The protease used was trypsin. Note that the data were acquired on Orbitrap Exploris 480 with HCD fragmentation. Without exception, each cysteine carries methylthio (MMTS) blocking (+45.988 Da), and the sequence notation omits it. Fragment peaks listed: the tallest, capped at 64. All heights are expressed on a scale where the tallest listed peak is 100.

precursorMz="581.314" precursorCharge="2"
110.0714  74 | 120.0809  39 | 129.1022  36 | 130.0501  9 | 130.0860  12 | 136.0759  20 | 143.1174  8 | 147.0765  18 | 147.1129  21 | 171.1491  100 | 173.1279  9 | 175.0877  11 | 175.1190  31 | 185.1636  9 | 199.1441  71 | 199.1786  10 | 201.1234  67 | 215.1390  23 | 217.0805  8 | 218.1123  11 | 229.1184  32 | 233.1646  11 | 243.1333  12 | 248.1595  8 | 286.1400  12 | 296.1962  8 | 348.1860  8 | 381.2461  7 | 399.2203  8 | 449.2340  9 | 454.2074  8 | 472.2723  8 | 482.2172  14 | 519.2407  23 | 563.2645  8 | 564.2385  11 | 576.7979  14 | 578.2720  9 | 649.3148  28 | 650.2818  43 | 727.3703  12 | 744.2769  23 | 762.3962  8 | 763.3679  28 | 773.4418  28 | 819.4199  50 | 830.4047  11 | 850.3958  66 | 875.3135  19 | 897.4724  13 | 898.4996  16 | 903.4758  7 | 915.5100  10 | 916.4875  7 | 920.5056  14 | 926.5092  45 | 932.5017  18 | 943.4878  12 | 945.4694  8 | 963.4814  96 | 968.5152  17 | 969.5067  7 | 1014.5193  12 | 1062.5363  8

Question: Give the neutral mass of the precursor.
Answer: First m/z − 1.00728, then × 2: 1160.613 Da.

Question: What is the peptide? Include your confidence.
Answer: VVLSLMGDEAK (0.99)

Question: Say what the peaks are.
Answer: 129.1022: y1-H2O, 130.0860: y1-NH3, 147.1129: y1, 171.1491: a2, 199.1441: b2, 201.1234: y2-NH3, 381.2461: b4-H2O, 519.2407: y5, 650.2818: y6, 763.3679: y7, 850.3958: y8, 945.4694: y9-H2O, 963.4814: y9

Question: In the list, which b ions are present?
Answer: b2.

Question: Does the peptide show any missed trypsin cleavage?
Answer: Missed cleavages: none.

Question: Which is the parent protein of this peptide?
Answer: A-kinase anchor protein 1, mitochondrial (Akap1, O88884), residues 127 to 137.